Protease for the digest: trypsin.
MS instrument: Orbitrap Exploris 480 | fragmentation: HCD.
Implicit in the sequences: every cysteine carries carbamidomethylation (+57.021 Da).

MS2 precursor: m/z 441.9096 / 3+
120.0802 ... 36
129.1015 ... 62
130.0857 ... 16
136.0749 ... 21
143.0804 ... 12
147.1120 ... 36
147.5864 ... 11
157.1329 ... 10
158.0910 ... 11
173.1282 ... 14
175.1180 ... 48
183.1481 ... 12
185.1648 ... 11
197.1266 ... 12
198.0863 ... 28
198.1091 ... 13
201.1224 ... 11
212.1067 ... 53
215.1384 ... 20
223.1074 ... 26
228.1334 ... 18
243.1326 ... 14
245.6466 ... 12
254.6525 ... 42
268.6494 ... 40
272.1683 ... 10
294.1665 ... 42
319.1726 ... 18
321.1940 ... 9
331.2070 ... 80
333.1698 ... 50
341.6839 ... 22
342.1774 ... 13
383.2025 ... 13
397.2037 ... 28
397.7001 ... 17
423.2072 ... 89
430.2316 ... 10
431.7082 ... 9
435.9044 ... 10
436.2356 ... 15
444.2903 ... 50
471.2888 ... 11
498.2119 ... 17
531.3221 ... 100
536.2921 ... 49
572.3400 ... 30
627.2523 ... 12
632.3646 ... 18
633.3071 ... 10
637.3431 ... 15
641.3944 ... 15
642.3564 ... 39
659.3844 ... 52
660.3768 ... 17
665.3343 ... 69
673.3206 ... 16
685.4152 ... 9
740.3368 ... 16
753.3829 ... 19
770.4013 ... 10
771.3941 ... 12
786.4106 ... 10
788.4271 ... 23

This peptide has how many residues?
Its length is 11 residues.

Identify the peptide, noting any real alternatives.
RHELEQSLGVR 99%

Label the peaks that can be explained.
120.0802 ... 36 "n/a"
129.1015 ... 62 "n/a"
130.0857 ... 16 "n/a"
136.0749 ... 21 "n/a"
143.0804 ... 12 "n/a"
147.1120 ... 36 "n/a"
147.5864 ... 11 "b2 2+"
157.1329 ... 10 "n/a"
158.0910 ... 11 "y1-NH3"
173.1282 ... 14 "int. SL-CO"
175.1180 ... 48 "y1"
183.1481 ... 12 "n/a"
185.1648 ... 11 "n/a"
197.1266 ... 12 "n/a"
198.0863 ... 28 "n/a"
198.1091 ... 13 "n/a"
201.1224 ... 11 "int. SL"
212.1067 ... 53 "b3 2+"
215.1384 ... 20 "int. EL-CO"
223.1074 ... 26 "n/a"
228.1334 ... 18 "n/a"
243.1326 ... 14 "int. EL"
245.6466 ... 12 "n/a"
254.6525 ... 42 "n/a"
268.6494 ... 40 "b4 2+"
272.1683 ... 10 "n/a"
294.1665 ... 42 "b2"
319.1726 ... 18 "n/a"
321.1940 ... 9 "n/a"
331.2070 ... 80 "y3"
333.1698 ... 50 "b5 2+"
341.6839 ... 22 "n/a"
342.1774 ... 13 "n/a"
383.2025 ... 13 "n/a"
397.2037 ... 28 "b6 2+"
397.7001 ... 17 "n/a"
423.2072 ... 89 "b3"
430.2316 ... 10 "n/a"
431.7082 ... 9 "b7-H2O 2+"
435.9044 ... 10 "prec-H2O 3+"
436.2356 ... 15 "prec-NH3 3+"
444.2903 ... 50 "y4"
471.2888 ... 11 "n/a"
498.2119 ... 17 "n/a"
531.3221 ... 100 "y5"
536.2921 ... 49 "b4"
572.3400 ... 30 "n/a"
627.2523 ... 12 "n/a"
632.3646 ... 18 "n/a"
633.3071 ... 10 "n/a"
637.3431 ... 15 "a5"
641.3944 ... 15 "n/a"
642.3564 ... 39 "y6-NH3"
659.3844 ... 52 "y6"
660.3768 ... 17 "n/a"
665.3343 ... 69 "b5"
673.3206 ... 16 "n/a"
685.4152 ... 9 "n/a"
740.3368 ... 16 "n/a"
753.3829 ... 19 "n/a"
770.4013 ... 10 "n/a"
771.3941 ... 12 "y7-NH3"
786.4106 ... 10 "n/a"
788.4271 ... 23 "y7"

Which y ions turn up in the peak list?
y1, y3, y4, y5, y6 and y7.

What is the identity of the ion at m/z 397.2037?
Ion b6 2+ is the peak at m/z 397.2037: the first 6 residues (RHELEQ), charge 2+.

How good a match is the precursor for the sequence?
A theoretical m/z of 441.9091 puts the error at +1.1 ppm.

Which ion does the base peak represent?
The ion observed at m/z 531.3221 is y5. It represents the last 5 residues (SLGVR), charge 1+.